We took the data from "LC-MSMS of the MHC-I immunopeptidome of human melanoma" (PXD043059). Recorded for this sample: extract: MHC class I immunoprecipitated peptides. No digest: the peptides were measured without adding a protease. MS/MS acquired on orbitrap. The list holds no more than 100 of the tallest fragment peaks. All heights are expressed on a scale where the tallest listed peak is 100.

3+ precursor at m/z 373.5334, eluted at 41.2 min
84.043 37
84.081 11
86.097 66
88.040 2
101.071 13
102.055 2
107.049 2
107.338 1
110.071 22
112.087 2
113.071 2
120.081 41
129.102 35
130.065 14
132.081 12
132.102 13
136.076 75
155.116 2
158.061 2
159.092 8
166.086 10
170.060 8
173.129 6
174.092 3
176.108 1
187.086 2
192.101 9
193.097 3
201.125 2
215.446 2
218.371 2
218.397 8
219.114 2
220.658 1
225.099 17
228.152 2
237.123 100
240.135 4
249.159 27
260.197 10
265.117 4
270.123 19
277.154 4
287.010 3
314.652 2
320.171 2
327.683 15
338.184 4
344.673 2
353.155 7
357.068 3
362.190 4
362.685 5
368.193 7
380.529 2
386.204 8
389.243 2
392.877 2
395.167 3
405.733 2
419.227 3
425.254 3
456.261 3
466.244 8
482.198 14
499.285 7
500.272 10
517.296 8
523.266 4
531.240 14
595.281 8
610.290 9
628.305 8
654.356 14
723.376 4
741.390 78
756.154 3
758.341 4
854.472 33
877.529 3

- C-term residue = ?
  Residue: leucine or isoleucine (L/I).

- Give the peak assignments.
  - 132.102: y1
- 260.197: y2
- 389.243: y3
- 517.296: y4
- 654.356: y5
- 327.683: y5 2+
- 741.390: y6
- 854.472: y7
- 265.117: b2
- 499.285: y4-H2O
- 500.272: y4-NH3
- 723.376: y6-H2O
- 362.190: y6-H2O 2+
- 362.685: y6-NH3 2+
- 419.227: y7-NH3 2+
- 237.123: a2
- 173.129: int(LS-CO)
- 201.125: int(LS)
- 225.099: int(SH)
- 249.159: int(YL-CO)
- 277.154: int(YL)
- 320.171: int(LSH-H2O)
- 338.184: int(LSH)
- 353.155: int(SHQ)
- 368.193: int(QEK-H2O)
- 386.204: int(QEK)
- 395.167: int(HQE)
- 466.244: int(LSHQ)
- 482.198: int(SHQE)
- 523.266: int(HQEK)
- 84.043: immonium E-H2O
- 84.081: immonium K-NH3
- 86.097: immonium L/I
- 101.071: immonium Q
- 102.055: immonium E
- 110.071: immonium H
- 136.076: immonium Y

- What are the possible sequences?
    TYLSHQEKL: confident, 99%

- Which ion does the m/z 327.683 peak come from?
  For m/z 327.683, the assignment is y5 2+: the last 5 residues (HQEKL), charge 2+.

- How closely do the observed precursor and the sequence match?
  The calculated m/z equals 373.5329; accordingly, the error equals +1.4 ppm.